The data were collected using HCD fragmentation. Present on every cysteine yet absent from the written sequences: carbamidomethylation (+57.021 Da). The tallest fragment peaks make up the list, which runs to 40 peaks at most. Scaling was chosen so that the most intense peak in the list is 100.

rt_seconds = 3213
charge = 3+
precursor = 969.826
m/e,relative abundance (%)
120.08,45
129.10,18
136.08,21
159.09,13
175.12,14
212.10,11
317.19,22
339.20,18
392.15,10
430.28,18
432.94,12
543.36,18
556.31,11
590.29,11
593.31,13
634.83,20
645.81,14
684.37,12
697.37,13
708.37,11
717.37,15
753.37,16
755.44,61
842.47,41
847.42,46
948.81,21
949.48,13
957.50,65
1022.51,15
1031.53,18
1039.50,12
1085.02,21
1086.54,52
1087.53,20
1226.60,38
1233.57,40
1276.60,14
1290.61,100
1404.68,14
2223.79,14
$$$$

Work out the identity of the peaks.
imm(F) at 120.08; imm(Y) at 136.08; y1 at 175.12; y3 at 317.19; internal PLQ at 339.20; y4 at 430.28; y5 at 543.36; b5 at 556.31; b10^2+ at 593.31; b11-18^2+ at 634.83; y12^2+ at 645.81; b6 at 684.37; b12-18^2+ at 708.37; b12^2+ at 717.37; y7 at 755.44; y8 at 842.47; b7 at 847.42; y9 at 957.50; y19-17^2+ at 1022.51; y10 at 1086.54; y12-64 at 1226.60; y11 at 1233.57; y12 at 1290.61

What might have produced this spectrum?
  KEAQVQYPLQTFAIGM[+15.9949]EDSPDLLAAR - very high

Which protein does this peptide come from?
Asparagine synthetase [glutamine-hydrolyzing] (ASNS, P08243), residues 275 to 300.

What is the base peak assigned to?
m/z 1290.61: y12, the last 12 residues (GMEDSPDLLAAR), charge 1+.